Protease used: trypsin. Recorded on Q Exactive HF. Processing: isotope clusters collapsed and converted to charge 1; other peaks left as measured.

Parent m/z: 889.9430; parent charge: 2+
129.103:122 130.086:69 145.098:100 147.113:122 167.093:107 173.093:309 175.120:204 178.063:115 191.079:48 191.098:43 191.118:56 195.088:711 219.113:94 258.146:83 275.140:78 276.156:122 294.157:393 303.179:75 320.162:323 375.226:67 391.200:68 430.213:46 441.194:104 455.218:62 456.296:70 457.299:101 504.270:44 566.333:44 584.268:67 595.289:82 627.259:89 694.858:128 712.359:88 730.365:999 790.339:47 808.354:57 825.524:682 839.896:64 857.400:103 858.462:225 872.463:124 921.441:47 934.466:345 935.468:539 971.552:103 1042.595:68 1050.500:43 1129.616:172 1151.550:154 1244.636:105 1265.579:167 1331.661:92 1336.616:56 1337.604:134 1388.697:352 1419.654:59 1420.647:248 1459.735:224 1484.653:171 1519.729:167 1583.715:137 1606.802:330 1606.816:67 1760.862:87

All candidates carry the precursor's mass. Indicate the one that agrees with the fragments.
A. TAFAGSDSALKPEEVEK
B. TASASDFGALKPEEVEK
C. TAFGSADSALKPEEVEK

Option A.

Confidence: 0.99
Fragment annotation:
129.103 → y1-H2O+
130.086 → y1-NH3+
145.098 → a2+
147.113 → y1+
173.093 → b2+
191.118 → internal AF-CO
219.113 → internal AF
258.146 → y2-H2O+
276.156 → y2+
320.162 → b3+
375.226 → y3+
391.200 → b4+
430.213 → b5-H2O+
455.218 → internal PEEV
504.270 → y4+
694.858 → y13++
712.359 → y6-H2O+
730.365 → y6+
790.339 → b9-H2O+
808.354 → b9+
858.462 → y7+
921.441 → b10+
971.552 → y8+
1042.595 → y9+
1129.616 → y10+
1244.636 → y11+
1331.661 → y12+
1388.697 → y13+
1459.735 → y14+
1606.802 → y15+